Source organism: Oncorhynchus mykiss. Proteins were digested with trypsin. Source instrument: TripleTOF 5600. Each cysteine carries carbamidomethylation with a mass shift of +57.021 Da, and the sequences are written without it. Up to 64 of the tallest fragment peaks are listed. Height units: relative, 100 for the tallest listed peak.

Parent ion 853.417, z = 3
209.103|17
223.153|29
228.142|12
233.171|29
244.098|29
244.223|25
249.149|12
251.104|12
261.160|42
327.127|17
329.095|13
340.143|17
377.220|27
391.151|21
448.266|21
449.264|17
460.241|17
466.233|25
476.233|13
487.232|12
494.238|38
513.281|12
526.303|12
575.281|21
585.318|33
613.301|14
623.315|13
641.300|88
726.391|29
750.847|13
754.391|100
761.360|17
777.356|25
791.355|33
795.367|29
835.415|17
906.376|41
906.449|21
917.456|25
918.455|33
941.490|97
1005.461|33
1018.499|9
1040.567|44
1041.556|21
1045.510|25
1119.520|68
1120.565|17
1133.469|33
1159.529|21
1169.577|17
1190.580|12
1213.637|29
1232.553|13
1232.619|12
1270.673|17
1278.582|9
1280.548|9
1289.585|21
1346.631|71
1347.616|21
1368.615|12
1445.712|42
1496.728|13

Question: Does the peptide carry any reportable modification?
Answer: No, nothing to report.

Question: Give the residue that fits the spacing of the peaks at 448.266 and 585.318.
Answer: The difference is 137.052, which corresponds to histidine (H), residue mass 137.059.

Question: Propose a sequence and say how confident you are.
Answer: HIDGAFIYQNETEVGEGIHAMVK
Confidence: near certain
Competing matches: n/a

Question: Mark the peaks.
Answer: 754.39 -> b7 | 941.49 -> y9 | 641.30 -> b6 | 1040.57 -> y10 | 494.24 -> b5 | 585.32 -> y5 | 223.15 -> a2 | 726.39 -> a7 | 377.22 -> y3 | 1045.51 -> b9 | 917.46 -> b8 | 448.27 -> y4 | 340.14 -> HAM internal | 1496.73 -> y14-NH3 | 476.23 -> b5-H2O | 750.85 -> b13-H2O++

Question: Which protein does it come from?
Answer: aldose reductase (A0A8C7PAM0), residues 42 to 64; number of other genes with the same peptide: 7.